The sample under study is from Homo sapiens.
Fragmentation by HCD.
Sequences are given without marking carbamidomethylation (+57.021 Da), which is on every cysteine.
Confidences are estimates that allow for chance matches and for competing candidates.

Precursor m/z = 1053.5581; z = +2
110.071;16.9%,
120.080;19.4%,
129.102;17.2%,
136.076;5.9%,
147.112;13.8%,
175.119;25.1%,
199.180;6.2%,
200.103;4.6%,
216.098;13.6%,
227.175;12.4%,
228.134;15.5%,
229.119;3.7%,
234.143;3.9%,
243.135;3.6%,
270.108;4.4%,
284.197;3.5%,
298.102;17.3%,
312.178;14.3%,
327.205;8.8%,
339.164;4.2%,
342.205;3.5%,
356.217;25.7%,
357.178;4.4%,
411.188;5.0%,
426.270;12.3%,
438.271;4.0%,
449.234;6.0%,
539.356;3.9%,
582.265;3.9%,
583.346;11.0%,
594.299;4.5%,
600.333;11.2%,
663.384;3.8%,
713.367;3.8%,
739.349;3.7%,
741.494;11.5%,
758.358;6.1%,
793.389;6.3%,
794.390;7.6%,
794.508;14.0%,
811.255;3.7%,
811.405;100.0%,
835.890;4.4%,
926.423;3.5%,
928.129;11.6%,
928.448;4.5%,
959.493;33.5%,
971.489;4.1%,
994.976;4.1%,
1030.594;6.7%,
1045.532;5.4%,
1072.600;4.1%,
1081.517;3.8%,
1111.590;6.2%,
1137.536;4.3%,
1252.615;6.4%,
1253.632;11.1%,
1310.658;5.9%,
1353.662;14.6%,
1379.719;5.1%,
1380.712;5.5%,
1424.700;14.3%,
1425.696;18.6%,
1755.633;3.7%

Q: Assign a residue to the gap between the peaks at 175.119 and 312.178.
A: The spacing of 137.059 matches histidine (H), whose residue mass is 137.059.

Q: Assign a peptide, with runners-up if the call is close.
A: LLEVQVATGGVIDPQHHHR (almost certain)

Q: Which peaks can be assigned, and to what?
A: 110.07 is immonium H, 175.12 is y1, 199.18 is a2, 216.10 is internal TGG, 227.18 is b2, 228.13 is internal VQ, 229.12 is internal EV, 243.14 is internal LE, 312.18 is y2, 339.16 is internal EVQ-H2O, 356.22 is b3, 357.18 is internal EVQ, 449.23 is y3, 583.35 is b5, 794.39 is y6-NH3, 811.41 is y6, 926.42 is y7, 1252.62 is y11, 1353.66 is y12, 1424.70 is y13, 1425.70 is y13 iso1

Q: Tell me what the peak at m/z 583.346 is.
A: Peak m/z 583.346 -> b5: the first 5 residues (LLEVQ), charge 1+.

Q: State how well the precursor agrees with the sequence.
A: The calculated m/z comes out at 1053.5638, for an error of -5.4 ppm.